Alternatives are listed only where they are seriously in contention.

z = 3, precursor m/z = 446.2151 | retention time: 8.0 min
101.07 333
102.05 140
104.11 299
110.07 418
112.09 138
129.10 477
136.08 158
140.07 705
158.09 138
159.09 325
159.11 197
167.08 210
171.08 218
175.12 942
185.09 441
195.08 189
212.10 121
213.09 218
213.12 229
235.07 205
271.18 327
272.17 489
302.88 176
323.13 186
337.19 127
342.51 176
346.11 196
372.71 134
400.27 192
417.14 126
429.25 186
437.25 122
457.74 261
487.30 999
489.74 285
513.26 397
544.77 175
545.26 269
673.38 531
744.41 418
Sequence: ETQSM(+15.99)AWSKPR
Match probability: 99%
Alternatives: none
Mods: oxidation on M5 | Elemental formula: C56H89N17O19S | Monoisotopic mass: 1335.6241 Da | Error: -0.5 ppm | Matched intensity: 53% | Bonds covered: 7 of 10 | Source protein: Mitochondrial import inner membrane translocase subunit Tim23 (Timm23, Q9WTQ8) | Species: Mus musculus | Precursor neutral mass: 1335.623 Da
Assignments: y4 = 487.30; y1 = 175.12; y5 = 673.38; y2 = 272.17; y6 = 744.41; imm(Q) = 101.07; imm(W) = 159.09; y8^2 = 489.74; y9-NH3^2 = 545.26; y8-CH4SO^2 = 457.74; b2-H2O = 213.09; internal SM(+15.99) = 235.07; y3 = 400.27; y9-H2O^2 = 544.77; a1 = 102.05; imm(R-NH3) = 112.09; y1-NH3 = 158.09; y6^2 = 372.71; y5^2 = 337.19

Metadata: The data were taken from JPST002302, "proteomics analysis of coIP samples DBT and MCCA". Organism(s): Mus musculus. Recorded for this sample: genotype: wild type; treatment: anti-MCCA antibody pull-down. Peptides were generated by digestion with trypsin. Fragmentation: HCD; instrument: Q Exactive.